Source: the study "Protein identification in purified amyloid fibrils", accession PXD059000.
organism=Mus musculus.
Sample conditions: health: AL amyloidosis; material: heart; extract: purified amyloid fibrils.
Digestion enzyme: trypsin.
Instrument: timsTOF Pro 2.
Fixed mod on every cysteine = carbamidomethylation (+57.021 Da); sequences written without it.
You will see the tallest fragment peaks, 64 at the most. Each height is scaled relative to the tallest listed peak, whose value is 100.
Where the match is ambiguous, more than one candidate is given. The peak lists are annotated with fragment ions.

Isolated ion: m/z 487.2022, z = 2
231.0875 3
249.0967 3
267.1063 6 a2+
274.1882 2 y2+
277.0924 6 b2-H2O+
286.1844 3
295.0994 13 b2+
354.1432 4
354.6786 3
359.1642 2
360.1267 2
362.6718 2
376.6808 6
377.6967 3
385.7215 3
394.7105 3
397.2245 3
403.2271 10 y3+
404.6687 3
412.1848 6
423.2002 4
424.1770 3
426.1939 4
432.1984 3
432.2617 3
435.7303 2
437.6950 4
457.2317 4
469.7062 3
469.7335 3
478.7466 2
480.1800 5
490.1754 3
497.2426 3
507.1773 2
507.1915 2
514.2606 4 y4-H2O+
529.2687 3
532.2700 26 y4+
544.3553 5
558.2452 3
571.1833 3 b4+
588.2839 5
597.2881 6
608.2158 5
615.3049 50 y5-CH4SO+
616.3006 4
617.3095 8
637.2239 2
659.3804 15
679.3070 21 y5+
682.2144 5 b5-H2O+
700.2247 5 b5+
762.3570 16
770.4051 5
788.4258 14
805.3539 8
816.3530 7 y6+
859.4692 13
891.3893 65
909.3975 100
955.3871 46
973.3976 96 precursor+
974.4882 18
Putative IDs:
* (fo)-EHM(ox)EEVR 0.40
* none of these 0.60
Neutral mass: 972.390 Da